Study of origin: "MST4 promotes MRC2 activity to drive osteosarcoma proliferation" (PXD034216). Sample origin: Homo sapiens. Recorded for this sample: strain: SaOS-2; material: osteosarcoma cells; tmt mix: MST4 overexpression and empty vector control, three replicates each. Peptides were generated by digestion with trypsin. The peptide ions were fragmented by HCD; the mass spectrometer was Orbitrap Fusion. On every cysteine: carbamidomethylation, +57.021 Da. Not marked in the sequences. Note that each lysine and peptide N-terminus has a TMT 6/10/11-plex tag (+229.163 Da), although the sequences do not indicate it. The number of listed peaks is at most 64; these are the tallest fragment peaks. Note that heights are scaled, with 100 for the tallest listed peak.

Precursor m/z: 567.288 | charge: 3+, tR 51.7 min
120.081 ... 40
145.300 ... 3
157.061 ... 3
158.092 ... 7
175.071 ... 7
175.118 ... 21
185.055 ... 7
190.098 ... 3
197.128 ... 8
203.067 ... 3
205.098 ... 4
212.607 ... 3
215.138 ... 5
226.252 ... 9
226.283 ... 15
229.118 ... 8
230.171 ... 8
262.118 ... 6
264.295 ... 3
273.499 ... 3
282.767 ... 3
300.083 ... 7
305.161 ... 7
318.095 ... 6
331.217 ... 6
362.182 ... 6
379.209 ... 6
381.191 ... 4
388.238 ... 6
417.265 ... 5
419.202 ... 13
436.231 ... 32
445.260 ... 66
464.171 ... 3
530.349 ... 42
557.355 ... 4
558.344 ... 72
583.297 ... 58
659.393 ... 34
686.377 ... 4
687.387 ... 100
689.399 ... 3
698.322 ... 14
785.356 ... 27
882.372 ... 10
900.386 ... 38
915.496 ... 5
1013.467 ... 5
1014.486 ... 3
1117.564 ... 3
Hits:
- TGGLEIDSDFGGFR	99%
Modified residues: only the fixed ones; Bond coverage: 12 of 13; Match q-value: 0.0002; Taxon: Homo sapiens; Measured neutral mass: 1698.842 Da
Peak annotations:
120.081 ... 40 <immonium F>
145.300 ... 3 <?>
157.061 ... 3 <?>
158.092 ... 7 <y1-NH3>
175.071 ... 7 <internal DS-CO>
175.118 ... 21 <y1>
185.055 ... 7 <internal DS-H2O>
190.098 ... 3 <?>
197.128 ... 8 <?>
203.067 ... 3 <internal DS>
205.098 ... 4 <internal FG>
212.607 ... 3 <?>
215.138 ... 5 <?>
226.252 ... 9 <?>
226.283 ... 15 <?>
229.118 ... 8 <internal ID>
230.171 ... 8 <cleaved tag>
262.118 ... 6 <internal FGG>
264.295 ... 3 <?>
273.499 ... 3 <?>
282.767 ... 3 <?>
300.083 ... 7 <internal DSD-H2O>
305.161 ... 7 <y2-NH3>
318.095 ... 6 <internal DSD>
331.217 ... 6 <b1>
362.182 ... 6 <y3-NH3>
379.209 ... 6 <y3>
381.191 ... 4 <?>
388.238 ... 6 <b2>
417.265 ... 5 <a3>
419.202 ... 13 <y4-NH3>
436.231 ... 32 <y4>
445.260 ... 66 <b3>
464.171 ... 3 <?>
530.349 ... 42 <a4>
557.355 ... 4 <?>
558.344 ... 72 <b4>
583.297 ... 58 <y5>
659.393 ... 34 <a5>
686.377 ... 4 <?>
687.387 ... 100 <b5>
689.399 ... 3 <?>
698.322 ... 14 <y6>
785.356 ... 27 <y7>
882.372 ... 10 <y8-H2O>
900.386 ... 38 <y8>
915.496 ... 5 <b7>
1013.467 ... 5 <y9>
1014.486 ... 3 <?>
1117.564 ... 3 <b9>